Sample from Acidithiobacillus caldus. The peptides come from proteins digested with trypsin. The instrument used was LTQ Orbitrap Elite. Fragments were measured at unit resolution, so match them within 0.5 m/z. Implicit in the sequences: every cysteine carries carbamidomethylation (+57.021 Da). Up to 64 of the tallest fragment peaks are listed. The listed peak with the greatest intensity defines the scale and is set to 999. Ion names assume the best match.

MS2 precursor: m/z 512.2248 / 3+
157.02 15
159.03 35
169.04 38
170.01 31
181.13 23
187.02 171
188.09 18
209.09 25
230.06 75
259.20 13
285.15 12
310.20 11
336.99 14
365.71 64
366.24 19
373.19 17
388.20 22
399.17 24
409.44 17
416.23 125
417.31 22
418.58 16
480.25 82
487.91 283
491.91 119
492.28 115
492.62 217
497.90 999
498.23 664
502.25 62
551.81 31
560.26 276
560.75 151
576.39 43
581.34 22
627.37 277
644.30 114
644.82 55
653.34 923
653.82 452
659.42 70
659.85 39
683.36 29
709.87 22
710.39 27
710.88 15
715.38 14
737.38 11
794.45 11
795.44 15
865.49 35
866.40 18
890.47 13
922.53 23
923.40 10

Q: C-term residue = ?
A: Arginine, symbol R.

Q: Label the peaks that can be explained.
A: y7(2+) = 365.71; y9(2+) = 480.25; y11(2+) = 653.34; b1 = 230.06; b3 = 576.39; y11-H2O(2+) = 644.30; a2 = 388.20; y4 or b2 = 416.23; b8(2+) or y10(2+) = 560.26; imm. W = 159.03

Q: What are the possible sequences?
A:
1. [Carbamyl]-WWCNDGRTPGSR, fairly high

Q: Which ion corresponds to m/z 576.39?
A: The peak at m/z 576.39 is the ion b3, which here means the first 3 residues (WWC), charge 1+.

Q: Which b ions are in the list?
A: b1 and b3.

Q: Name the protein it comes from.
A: Lysozyme C (LYZ, P00698, Gallus gallus), residues 80 to 91.